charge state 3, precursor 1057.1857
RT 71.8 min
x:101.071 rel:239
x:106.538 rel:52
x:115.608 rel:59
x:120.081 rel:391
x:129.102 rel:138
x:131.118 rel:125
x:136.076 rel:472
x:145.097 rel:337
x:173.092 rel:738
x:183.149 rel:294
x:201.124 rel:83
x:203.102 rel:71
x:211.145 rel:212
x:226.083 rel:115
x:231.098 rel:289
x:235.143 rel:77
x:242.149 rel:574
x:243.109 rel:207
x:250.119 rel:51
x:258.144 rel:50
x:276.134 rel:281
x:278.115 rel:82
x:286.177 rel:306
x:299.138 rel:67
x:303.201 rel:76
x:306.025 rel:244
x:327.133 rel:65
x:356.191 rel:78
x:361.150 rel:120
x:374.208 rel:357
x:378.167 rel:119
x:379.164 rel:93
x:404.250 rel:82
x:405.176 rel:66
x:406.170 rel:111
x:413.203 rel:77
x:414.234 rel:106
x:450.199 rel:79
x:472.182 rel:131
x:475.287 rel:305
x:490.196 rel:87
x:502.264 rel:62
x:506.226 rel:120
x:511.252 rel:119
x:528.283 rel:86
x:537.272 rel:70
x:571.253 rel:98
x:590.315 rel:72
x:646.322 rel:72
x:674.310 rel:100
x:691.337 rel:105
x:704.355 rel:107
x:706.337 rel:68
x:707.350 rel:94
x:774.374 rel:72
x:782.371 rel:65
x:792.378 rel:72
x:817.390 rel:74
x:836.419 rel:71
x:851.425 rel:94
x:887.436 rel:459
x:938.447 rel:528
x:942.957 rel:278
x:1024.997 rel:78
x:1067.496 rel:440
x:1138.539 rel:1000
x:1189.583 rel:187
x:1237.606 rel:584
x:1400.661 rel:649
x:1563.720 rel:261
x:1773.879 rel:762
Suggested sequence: TAIQNYTVTEFQPLYYVAESFNDAKEK
Certainty: 99%
Competing matches: none found
Molecular formula: C145H213N33O47
Calculated mass: 3168.5292 Da
Matched intensity: 87%
Bonds covered: 19 of 26
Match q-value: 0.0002
Protein: Phenylalanine-4-hydroxylase (PAH, P00439)
Position in protein: 372-398
Protein's organism: Homo sapiens
Observed mass: 3168.535 Da
Ions assigned: 101.071 is imm. Q, 120.081 is imm. F, 129.102 is y1-H2O, 136.076 is imm. Y, 145.097 is a2, 173.092 is b2, 183.149 is internal-PL-CO, 201.124 is internal-TV, 203.102 is internal-TE-CO, 211.145 is internal-PL, 231.098 is internal-TE, 242.149 is internal-IQ, 243.109 is internal-QN, 250.119 is internal-NY-CO, 258.144 is y2-H2O, 276.134 is internal-FQ, 278.115 is internal-NY, 286.177 is b3, 299.138 is internal-YY-CO, 327.133 is internal-YY, 356.191 is internal-IQN, 374.208 is internal-PLY, 378.167 is internal-TEF, 404.250 is y3, 405.176 is internal-EFQ, 406.170 is internal-QNY, 414.234 is b4, 475.287 is y4, 502.264 is internal-QPLY, 506.226 is internal-TEFQ, 511.252 is b5-NH3, 528.283 is b5, 537.272 is internal-PLYY, 590.315 is y5, 674.310 is b6-NH3, 691.337 is b6, 704.355 is y6, 774.374 is b7-H2O, 782.371 is y13++, 792.378 is b7, 851.425 is y7, 887.436 is y15++, 938.447 is y8, 942.957 is y16-NH3++, 1024.997 is y17++, 1067.496 is y9, 1138.539 is y10, 1189.583 is y20++, 1237.606 is y11, 1400.661 is y12, 1563.720 is y13, 1773.879 is y15

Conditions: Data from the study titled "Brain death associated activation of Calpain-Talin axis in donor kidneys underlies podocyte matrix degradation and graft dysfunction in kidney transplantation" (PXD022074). Sample species: Homo sapiens. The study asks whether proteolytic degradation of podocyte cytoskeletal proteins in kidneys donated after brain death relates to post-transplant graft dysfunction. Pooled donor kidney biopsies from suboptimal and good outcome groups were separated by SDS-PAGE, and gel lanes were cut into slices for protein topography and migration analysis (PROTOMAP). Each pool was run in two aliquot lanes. Sample conditions: run type: fraction series; material: kidney cortex biopsy, pooled; fraction: gel slice 14. Protease for the digest: trypsin. Acquisition instrument: Q Exactive HF.